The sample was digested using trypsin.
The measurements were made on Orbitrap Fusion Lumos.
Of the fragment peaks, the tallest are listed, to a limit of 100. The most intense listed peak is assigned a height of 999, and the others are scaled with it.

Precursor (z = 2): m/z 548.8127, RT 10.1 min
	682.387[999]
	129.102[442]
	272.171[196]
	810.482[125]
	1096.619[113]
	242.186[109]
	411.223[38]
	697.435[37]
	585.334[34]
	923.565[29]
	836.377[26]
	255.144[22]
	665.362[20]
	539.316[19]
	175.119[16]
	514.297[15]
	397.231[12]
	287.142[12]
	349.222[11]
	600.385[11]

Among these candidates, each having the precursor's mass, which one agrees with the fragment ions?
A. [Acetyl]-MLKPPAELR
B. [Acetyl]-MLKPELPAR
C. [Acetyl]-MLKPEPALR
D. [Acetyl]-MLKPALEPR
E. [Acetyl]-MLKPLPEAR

D fits best.

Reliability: 99%
Identified fragments:
- y6, 682.387
- y2, 272.171
- y7, 810.482
- p, 1096.619
- int. LK, 242.186
- int. PALE, 411.223
- y5, 585.334
- y8, 923.565
- y2-NH3, 255.144
- y6-NH3, 665.362
- y1, 175.119
- y4, 514.297
- b2, 287.142